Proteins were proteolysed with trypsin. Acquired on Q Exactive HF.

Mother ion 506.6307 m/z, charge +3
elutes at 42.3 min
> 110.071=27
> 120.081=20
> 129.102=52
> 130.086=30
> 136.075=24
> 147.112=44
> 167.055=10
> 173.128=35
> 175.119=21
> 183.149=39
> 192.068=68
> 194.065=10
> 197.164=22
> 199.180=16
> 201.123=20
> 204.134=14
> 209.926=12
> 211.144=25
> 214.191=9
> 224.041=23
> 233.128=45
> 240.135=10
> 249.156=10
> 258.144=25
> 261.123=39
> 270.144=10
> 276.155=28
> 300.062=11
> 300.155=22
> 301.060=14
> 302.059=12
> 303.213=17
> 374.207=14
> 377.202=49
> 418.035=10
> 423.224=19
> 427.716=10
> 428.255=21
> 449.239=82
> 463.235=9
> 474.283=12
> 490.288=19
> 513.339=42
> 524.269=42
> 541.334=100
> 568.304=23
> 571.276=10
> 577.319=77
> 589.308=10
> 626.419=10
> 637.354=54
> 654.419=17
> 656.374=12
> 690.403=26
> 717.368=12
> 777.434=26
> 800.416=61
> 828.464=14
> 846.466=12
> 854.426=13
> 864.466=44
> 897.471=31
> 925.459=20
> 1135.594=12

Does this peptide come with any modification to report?
No.

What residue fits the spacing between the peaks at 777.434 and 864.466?
The gap is 87.032, which matches serine (S), residue mass 87.032.

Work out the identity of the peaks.
y1 = 147.112, y2 = 276.155, y3 = 377.202, y4 = 490.288, y5 = 577.319, y6 = 690.403, y7 = 777.434, y8 = 864.466, b4 = 428.255, b5 = 541.334, b6 = 654.419, y1-H2O = 129.102, y1-NH3 = 130.086, y2-H2O = 258.144, a2 = 214.191, a5 = 513.339, a6 = 626.419, int. IDA = 300.155

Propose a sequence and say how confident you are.
1. KIDAIISSLSITEK [high]
Probable co-eluting peptide: LPYITFEK (2+, m/z 505.78): b2 = 211.144, b3 = 374.207, y3 = 423.224, y4 = 524.269, y5 = 637.354, y6 = 800.416, y7 = 897.471